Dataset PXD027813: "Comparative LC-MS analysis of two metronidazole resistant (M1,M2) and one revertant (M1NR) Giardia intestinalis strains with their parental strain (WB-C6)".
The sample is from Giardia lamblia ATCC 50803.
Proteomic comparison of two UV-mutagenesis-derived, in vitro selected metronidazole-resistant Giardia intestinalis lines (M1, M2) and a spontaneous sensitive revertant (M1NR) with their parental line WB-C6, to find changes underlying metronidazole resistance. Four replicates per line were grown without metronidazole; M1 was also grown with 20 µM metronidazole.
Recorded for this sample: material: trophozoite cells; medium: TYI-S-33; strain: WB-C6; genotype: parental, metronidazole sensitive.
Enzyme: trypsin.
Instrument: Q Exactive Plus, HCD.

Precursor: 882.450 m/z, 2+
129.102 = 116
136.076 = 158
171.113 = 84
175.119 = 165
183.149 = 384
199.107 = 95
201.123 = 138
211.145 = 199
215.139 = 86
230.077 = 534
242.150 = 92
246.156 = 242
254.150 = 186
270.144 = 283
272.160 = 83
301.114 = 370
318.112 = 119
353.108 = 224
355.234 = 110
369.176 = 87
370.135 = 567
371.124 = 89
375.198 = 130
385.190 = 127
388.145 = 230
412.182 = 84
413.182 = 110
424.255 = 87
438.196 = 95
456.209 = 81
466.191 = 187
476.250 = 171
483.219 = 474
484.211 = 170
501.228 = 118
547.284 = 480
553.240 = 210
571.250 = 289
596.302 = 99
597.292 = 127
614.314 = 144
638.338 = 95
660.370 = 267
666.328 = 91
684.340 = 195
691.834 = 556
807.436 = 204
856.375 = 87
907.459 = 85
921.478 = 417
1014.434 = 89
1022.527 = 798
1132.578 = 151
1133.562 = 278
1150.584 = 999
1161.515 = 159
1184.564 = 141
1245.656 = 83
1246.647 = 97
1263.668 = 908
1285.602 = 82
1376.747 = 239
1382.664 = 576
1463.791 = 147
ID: DNASLLQTNFIATEAR
P(correct): 99%
Mods: none
Protein: Uncharacterized protein (GL50803_0016353, A8B686)
Residues: 300-315
Taxon: Giardia intestinalis
Measured neutral mass: 1762.885 Da
Explained peaks: 175.12 = y1, 201.12 = int. SL, 230.08 = b2, 242.15 = int. LQ, 246.16 = y2, 254.15 = int. ASL-H2O, 272.16 = int. ASL, 301.11 = b3, 355.23 = int. LLQ, 370.14 = b4-H2O, 375.20 = y3, 388.15 = b4, 476.25 = y4, 483.22 = b5-H2O, 501.23 = b5, 547.28 = y5, 596.30 = b6-H2O, 597.29 = b6-NH3, 614.31 = b6, 660.37 = y6, 807.44 = y7, 921.48 = y8, 1022.53 = y9, 1132.58 = y10-H2O, 1133.56 = y10-NH3, 1150.58 = y10, 1245.66 = y11-H2O, 1246.65 = y11-NH3, 1263.67 = y11, 1376.75 = y12, 1463.79 = y13